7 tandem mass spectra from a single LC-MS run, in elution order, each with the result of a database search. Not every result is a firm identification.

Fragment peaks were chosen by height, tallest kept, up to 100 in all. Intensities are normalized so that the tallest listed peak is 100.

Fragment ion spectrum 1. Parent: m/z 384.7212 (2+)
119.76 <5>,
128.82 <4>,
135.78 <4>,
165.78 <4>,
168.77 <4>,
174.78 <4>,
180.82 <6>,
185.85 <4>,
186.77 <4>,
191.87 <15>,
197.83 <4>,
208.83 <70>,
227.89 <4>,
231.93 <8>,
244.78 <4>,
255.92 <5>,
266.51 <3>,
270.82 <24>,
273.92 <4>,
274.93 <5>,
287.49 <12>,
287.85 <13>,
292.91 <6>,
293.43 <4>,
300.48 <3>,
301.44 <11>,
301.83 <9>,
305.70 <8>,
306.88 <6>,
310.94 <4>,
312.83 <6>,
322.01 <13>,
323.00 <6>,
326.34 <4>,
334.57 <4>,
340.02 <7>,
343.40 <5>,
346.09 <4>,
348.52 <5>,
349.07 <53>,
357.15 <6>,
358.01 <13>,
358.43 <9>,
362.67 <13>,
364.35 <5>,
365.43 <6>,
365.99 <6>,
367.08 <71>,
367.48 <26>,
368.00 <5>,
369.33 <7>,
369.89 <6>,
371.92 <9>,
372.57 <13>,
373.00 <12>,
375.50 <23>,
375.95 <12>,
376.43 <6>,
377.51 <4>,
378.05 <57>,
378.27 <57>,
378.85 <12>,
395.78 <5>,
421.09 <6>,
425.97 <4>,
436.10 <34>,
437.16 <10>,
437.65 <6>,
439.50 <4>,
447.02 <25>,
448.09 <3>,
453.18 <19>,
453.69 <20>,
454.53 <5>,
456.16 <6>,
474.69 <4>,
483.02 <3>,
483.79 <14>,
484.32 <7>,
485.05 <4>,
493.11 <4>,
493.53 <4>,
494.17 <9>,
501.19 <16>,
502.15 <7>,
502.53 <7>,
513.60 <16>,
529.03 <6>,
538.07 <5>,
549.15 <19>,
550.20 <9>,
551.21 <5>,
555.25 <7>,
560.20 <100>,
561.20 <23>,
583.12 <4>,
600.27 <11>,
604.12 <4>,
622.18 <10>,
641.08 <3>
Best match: unidentified

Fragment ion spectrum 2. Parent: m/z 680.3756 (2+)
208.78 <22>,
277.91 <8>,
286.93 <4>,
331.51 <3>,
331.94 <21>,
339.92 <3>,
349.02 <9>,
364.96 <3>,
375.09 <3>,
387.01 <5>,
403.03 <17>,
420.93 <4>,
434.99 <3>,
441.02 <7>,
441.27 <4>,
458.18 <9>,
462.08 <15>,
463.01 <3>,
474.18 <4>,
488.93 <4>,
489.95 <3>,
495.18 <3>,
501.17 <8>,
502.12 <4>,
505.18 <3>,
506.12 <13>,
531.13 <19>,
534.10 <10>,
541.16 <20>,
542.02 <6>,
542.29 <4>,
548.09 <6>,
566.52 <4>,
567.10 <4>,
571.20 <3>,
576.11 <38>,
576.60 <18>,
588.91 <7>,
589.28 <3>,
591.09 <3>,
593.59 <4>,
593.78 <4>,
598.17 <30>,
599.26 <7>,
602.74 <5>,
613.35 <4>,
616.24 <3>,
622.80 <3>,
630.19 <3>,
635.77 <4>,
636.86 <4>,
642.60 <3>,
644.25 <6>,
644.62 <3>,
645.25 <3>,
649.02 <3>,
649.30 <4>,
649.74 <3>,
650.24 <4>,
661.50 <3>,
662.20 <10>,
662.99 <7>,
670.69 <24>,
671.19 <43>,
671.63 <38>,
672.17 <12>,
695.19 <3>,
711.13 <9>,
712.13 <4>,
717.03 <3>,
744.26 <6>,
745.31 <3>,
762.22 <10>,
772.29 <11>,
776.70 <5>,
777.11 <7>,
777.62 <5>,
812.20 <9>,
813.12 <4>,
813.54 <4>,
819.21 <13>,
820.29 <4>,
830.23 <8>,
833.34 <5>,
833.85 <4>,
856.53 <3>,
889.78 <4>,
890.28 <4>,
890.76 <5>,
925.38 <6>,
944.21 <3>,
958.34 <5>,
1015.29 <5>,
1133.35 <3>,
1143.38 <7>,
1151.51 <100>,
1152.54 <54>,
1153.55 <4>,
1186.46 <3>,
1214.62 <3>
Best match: AHPELTLGPPTAR (confidence 55%)
Explained peaks: 541.16 = y(5); 598.17 = y(6); 711.13 = y(7); 812.20 = y(8); 925.38 = y(9); 1151.51 = y(11); 576.11 = y(11)^2+; 208.78 = b(2); 434.99 = b(4); 548.09 = b(5); 762.22 = b(7); 819.21 = b(8); 744.26 = b(7)-18; 277.91 = a(3); 671.19 = p-18^2+; 542.02 = y(5) isotope; 599.26 = y(6) isotope; 712.13 = y(7) isotope; 745.31 = b(7)-18 isotope; 813.12 = y(8) isotope; 820.29 = b(8) isotope; 1152.54 = y(11) isotope

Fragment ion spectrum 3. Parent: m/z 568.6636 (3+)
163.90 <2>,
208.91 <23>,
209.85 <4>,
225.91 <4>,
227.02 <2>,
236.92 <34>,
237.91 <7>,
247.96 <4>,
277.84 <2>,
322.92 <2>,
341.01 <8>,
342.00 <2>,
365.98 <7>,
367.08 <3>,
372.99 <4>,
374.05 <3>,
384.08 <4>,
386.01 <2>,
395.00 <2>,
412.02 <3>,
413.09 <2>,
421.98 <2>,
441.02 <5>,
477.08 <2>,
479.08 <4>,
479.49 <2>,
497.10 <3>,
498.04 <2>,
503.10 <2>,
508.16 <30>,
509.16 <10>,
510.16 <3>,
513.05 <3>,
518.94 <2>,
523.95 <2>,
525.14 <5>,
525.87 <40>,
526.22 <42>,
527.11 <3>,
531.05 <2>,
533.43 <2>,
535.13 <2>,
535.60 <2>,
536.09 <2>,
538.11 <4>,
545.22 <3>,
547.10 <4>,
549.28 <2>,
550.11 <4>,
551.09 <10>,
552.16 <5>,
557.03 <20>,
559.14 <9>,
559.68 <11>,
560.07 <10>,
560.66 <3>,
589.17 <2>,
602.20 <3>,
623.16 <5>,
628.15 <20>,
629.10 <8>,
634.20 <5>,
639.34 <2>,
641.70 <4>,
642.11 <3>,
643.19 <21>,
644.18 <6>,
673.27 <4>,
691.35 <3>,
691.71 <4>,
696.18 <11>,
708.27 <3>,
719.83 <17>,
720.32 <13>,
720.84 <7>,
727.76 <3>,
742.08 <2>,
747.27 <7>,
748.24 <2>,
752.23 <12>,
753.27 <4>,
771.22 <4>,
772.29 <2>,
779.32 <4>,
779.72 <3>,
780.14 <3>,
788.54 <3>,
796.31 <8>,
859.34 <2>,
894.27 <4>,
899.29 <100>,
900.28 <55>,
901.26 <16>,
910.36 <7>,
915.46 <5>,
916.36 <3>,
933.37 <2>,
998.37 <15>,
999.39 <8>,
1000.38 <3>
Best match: GAHGVLVLSVKPGGVADK (confidence 80%)
Explained peaks: 643.19 = y(7); 719.83 = y(15)^2+; 526.22 = y(16)^3+; 628.15 = b(14)-18^2+; 644.18 = y(7) isotope

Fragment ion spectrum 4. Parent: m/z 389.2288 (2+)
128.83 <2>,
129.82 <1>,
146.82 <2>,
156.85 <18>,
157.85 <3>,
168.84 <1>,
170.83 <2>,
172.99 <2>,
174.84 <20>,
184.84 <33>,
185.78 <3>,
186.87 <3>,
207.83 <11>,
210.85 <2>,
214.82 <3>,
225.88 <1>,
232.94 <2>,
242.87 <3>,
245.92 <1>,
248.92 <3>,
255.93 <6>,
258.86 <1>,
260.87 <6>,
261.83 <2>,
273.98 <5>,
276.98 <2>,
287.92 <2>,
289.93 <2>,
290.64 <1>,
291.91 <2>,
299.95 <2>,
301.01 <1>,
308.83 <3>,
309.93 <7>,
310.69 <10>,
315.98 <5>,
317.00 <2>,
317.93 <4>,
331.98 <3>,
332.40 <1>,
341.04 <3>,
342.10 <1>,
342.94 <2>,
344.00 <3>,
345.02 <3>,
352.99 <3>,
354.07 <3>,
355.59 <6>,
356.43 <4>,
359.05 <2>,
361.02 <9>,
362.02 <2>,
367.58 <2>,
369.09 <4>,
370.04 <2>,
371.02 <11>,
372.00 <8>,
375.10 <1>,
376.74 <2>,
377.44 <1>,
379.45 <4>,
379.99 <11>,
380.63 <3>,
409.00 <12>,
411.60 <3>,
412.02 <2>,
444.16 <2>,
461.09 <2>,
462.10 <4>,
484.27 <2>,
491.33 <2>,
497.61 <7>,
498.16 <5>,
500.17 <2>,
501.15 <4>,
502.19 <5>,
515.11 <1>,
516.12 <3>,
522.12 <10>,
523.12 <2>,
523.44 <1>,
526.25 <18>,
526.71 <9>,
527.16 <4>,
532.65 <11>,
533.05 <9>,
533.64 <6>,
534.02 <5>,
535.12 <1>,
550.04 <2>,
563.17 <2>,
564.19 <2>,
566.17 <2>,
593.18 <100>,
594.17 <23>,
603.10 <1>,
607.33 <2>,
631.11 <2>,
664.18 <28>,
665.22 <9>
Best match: IAALFDK (confidence 70%)
Explained peaks: 409.00 = y(3); 522.12 = y(4); 593.18 = y(5); 664.18 = y(6); 184.84 = b(2); 255.93 = b(3); 369.09 = b(4); 516.12 = b(5); 498.16 = b(5)-18; 156.85 = a(2); 379.99 = p-18^2+; 523.12 = y(4) isotope; 594.17 = y(5) isotope; 665.22 = y(6) isotope

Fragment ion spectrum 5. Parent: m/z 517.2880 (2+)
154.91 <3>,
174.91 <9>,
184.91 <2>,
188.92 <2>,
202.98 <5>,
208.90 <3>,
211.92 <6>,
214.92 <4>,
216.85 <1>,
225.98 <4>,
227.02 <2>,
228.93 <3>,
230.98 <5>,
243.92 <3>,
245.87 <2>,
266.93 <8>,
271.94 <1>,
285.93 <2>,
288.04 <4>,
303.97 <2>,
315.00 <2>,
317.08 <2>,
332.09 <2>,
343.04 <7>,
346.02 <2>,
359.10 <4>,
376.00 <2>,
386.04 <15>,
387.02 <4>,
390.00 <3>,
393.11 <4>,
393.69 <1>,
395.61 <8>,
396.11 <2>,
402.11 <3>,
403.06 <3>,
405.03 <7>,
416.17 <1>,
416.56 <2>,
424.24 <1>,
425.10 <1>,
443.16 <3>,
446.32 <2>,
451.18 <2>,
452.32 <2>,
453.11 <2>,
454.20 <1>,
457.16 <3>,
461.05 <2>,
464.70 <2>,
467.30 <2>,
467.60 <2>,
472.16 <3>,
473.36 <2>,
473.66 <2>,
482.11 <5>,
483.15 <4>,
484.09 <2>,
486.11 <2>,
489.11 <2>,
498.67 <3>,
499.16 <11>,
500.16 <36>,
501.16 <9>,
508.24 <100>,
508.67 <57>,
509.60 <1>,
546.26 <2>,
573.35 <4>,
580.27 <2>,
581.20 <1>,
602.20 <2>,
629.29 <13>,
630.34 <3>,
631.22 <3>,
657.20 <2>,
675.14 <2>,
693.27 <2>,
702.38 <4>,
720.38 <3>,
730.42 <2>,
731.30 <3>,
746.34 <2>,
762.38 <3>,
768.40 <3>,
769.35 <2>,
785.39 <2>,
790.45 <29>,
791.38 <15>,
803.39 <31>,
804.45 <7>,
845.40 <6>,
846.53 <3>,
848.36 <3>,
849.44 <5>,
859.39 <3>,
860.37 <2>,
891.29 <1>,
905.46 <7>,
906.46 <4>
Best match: VMTETLAIR (confidence 95%)
Molecular formula: C44H80N12O14S | Order taken from the database: V1-M2
Explained peaks: 174.91 = y(1); 288.04 = y(2); 359.10 = y(3); 472.16 = y(4); 573.35 = y(5); 702.38 = y(6); 803.39 = y(7); 230.98 = b(2); 746.34 = b(7); 859.39 = b(8); 443.16 = b(4)-18; 202.98 = a(2); 303.97 = a(3); 508.24 = p-18^2+; 804.45 = y(7) isotope; 860.37 = b(8) isotope

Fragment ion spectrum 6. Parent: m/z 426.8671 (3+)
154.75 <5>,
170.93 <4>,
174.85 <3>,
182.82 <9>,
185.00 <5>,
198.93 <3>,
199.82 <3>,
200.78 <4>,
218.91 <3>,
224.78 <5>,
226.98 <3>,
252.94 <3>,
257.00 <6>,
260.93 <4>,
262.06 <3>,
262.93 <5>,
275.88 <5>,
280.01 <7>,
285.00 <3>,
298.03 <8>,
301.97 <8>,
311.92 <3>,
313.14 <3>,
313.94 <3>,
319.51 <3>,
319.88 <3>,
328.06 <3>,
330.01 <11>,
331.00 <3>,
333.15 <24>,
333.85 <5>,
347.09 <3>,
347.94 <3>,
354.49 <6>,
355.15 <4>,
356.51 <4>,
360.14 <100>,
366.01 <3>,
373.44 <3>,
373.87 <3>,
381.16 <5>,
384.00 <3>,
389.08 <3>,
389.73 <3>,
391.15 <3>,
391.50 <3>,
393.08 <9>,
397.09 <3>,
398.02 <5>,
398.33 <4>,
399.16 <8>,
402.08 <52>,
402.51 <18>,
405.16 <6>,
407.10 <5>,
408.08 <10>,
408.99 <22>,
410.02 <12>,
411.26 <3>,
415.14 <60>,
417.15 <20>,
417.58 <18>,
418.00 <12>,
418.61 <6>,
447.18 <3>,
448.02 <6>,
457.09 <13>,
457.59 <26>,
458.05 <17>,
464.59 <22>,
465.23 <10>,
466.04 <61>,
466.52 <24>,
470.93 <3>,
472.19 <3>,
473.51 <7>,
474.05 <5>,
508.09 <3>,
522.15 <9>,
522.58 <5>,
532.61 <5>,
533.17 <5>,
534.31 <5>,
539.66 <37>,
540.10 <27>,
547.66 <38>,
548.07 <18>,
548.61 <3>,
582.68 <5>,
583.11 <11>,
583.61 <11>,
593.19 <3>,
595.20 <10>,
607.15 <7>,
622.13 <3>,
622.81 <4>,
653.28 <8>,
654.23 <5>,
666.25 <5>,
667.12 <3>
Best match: EAFQHAFDWK (confidence 55%)
Explained peaks: 333.15 = y(2); 595.20 = y(4); 402.08 = y(6)^2+; 466.04 = y(7)^2+; 539.66 = y(8)^2+; 360.14 = y(8)^3+

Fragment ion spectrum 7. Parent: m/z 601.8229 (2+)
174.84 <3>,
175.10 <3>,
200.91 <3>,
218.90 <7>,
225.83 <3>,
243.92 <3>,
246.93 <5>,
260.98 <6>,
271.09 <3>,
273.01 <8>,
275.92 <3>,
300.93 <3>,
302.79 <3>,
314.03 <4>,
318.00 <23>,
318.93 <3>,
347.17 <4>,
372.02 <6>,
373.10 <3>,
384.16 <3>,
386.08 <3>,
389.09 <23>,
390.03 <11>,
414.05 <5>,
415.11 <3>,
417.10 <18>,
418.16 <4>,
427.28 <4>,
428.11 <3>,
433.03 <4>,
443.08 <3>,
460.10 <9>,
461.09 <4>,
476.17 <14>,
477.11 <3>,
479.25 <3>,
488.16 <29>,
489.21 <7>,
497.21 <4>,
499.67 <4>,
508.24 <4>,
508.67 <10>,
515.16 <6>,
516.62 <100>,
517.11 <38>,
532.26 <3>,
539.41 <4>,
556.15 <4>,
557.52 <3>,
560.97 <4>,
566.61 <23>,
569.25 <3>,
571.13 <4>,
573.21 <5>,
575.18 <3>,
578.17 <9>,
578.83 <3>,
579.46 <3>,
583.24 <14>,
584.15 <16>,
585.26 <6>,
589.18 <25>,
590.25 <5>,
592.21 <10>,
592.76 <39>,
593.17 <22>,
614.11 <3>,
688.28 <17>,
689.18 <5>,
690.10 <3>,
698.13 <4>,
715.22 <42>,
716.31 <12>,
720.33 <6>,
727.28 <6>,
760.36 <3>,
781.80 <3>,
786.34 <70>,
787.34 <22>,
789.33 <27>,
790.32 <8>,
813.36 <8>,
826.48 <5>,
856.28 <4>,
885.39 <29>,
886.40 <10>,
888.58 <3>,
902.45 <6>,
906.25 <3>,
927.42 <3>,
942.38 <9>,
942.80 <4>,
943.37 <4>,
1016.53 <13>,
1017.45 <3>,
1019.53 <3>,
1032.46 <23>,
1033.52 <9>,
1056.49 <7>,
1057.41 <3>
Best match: AVFVADPIENK (confidence 95%)
Molecular formula: C55H87N13O17 | Order taken from the database: A1-V2, D6-I8
Explained peaks: 260.98 = y(2); 715.22 = y(6); 786.34 = y(7); 885.39 = y(8); 1032.46 = y(9); 516.62 = y(9)^2+; 318.00 = b(3); 417.10 = b(4); 488.16 = b(5); 813.36 = b(8); 942.38 = b(9); 1056.49 = b(10); 583.24 = y(5)-17; 389.09 = a(4); 592.76 = p-18^2+; 418.16 = b(4) isotope; 489.21 = b(5) isotope; 716.31 = y(6) isotope; 787.34 = y(7) isotope; 886.40 = y(8) isotope; 1033.52 = y(9) isotope; 1057.41 = b(10) isotope

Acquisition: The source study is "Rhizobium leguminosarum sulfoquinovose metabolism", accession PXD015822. The sample was obtained from Rhizobium cf. leguminosarum. Sample details: material: whole cell lysate; treatment: sulfoquinovose. Digested with trypsin. Precursors were fragmented using CID; instrument: LTQ Orbitrap Elite. Fragment masses are of low resolution, good to about 0.5 m/z.